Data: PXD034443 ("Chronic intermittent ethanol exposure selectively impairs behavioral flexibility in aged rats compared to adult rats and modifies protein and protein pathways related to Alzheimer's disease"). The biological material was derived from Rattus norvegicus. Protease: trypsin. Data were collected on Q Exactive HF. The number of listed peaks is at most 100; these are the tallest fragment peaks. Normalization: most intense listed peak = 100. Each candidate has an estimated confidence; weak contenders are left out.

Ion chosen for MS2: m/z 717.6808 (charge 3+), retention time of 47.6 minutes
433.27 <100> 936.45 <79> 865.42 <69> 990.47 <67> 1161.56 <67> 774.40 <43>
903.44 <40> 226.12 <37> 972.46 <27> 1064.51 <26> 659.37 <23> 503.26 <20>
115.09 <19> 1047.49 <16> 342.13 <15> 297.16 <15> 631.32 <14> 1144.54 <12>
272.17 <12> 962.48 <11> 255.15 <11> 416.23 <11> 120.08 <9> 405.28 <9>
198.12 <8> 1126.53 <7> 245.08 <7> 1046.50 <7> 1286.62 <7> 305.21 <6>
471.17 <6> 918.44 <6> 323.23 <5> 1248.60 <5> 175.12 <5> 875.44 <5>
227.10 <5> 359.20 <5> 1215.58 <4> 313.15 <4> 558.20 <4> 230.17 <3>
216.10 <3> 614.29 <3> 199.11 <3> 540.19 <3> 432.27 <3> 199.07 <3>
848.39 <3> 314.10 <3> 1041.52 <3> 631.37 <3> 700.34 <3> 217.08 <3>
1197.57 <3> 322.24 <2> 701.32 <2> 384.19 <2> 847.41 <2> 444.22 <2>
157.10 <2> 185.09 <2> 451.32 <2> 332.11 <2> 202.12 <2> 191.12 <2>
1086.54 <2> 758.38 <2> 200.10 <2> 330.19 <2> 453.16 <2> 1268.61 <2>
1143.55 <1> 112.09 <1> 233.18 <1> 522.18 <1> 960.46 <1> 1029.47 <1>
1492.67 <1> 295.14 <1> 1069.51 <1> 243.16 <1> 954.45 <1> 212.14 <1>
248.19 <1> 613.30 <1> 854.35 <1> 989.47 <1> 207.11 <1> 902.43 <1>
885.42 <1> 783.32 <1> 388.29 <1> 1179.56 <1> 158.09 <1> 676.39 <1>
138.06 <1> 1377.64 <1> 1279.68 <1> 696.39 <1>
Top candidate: (tmtpro)-QPEDESPQAFSQSGSPR (prob. 99%)
Modifications: a TMTpro tag on the N-terminus; Mass error: +0.2 ppm; Explained intensity: 91%; Backbone bonds with an ion: 14 of 16; Precursor neutral mass: 2150.021 Da
Marked peaks: 112.09 -> imm(R-NH3), 120.08 -> imm(F), 157.10 -> int SP-CO, 158.09 -> y1-NH3, 175.12 -> y1, 185.09 -> int SP, 198.12 -> int PQ-CO, 199.07 -> int ES-H2O, 199.11 -> int PE-CO, 200.10 -> y4-NH3^2, 216.10 -> int SQ, 217.08 -> int ES, 226.12 -> int PQ, 227.10 -> int PE, 245.08 -> int ED, 255.15 -> y2-NH3, 272.17 -> y2, 295.14 -> int SPQ-H2O, 297.16 -> int PQA, 305.21 -> intact tag, 313.15 -> int SPQ, 314.10 -> int DES-H2O, 332.11 -> int DES, 342.13 -> int PED, 359.20 -> y3, 384.19 -> int SPQA, 405.28 -> a1, 416.23 -> y4, 433.27 -> b1, 444.22 -> int PQAF, 471.17 -> int PEDE, 503.26 -> y5, 558.20 -> int PEDES, 613.30 -> y6-H2O, 614.29 -> y6-NH3, 631.32 -> y6, 631.37 -> a3, 659.37 -> b3, 700.34 -> y7-H2O, 701.32 -> y7-NH3, 774.40 -> b4, 847.41 -> y8-H2O, 848.39 -> y8-NH3, 865.42 -> y8, 875.44 -> a5, 885.42 -> b5-H2O, 903.44 -> b5, 918.44 -> y9-H2O, 936.45 -> y9, 962.48 -> a6, 972.46 -> b6-H2O, 990.47 -> b6, 1046.50 -> y10-H2O, 1047.49 -> y10-NH3, 1064.51 -> y10, 1069.51 -> b7-H2O, 1143.55 -> y11-H2O, 1144.54 -> y11-NH3, 1161.56 -> y11, 1197.57 -> b8-H2O, 1215.58 -> b8, 1248.60 -> y12, 1268.61 -> b9-H2O, 1286.62 -> b9, 1377.64 -> y13, 1492.67 -> y14